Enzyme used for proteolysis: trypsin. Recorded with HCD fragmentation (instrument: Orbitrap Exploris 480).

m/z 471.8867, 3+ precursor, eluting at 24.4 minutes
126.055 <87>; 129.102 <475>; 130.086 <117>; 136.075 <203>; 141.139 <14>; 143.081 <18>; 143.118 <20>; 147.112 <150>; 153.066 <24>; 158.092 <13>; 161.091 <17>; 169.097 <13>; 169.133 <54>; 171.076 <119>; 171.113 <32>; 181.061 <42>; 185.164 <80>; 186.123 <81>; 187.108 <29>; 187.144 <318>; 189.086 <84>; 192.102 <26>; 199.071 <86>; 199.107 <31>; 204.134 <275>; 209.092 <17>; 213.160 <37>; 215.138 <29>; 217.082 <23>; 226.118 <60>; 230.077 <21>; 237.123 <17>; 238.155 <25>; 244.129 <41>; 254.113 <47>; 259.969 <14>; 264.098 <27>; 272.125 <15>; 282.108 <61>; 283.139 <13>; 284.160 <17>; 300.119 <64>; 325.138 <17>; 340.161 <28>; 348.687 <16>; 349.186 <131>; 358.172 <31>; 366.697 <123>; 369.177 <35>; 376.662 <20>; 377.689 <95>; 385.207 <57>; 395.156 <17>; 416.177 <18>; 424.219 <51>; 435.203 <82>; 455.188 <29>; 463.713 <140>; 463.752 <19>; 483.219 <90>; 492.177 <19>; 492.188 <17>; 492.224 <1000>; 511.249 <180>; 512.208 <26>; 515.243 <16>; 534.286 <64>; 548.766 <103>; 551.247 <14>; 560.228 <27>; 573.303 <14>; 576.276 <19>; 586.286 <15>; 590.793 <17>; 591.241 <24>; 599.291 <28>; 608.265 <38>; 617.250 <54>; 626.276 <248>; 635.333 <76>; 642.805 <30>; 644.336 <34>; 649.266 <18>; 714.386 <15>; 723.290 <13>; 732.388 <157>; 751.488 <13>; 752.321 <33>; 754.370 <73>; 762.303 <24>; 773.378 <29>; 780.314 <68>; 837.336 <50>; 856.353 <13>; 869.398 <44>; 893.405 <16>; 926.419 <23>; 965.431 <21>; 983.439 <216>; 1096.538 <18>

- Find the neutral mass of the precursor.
  By the relation M = (m/z − 1.00728) × 3, M is 1412.638 Da.

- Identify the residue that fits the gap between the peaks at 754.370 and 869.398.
  The spacing comes out at 115.028. That corresponds to aspartate (D), residue mass 115.027.

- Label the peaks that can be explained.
    147.11 y1 +K
  204.13 y2 +G
  424.22 y4 +GY
  511.25 y5 +S
  626.28 y6 +D
  754.37 y7 +K
  377.69 y7 2+
  869.40 y8 +D
  435.20 y8 2+
  926.42 y9 +G
  463.71 y9 2+
  983.44 y10 +G
  492.22 y10 2+
  548.77 y11 2+ +I
  599.29 y12 2+ +T
  642.81 y13 2+ +S
  217.08 b2 +ES
  129.10 y1-H2O
  130.09 y1-NH3
  186.12 y2-H2O
  187.11 y2-NH3
  349.19 y3-H2O
  608.27 y6-H2O
  369.18 y7-NH3 2+
  965.43 y10-H2O
  483.22 y10-H2O 2+
  199.07 b2-H2O
  300.12 b3-H2O
  189.09 a2
  143.12 internal-IG-CO
  171.11 internal-IG
  187.14 internal-TI-CO
  215.14 internal-TI
  230.08 internal-GGD
  244.13 internal-DK
  358.17 internal-GGDK
  416.18 internal-GDKD
  136.08 imm Y

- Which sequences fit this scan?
  - ESTIGGDKDSGYGK (confidence 0.99)

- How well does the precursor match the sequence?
  The m/z calculates to 471.8879, so the error is -2.6 ppm.

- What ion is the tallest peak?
  The ion y10 2+ accounts for m/z 492.224: the last 10 residues (GGDKDSGYGK), charge 2+.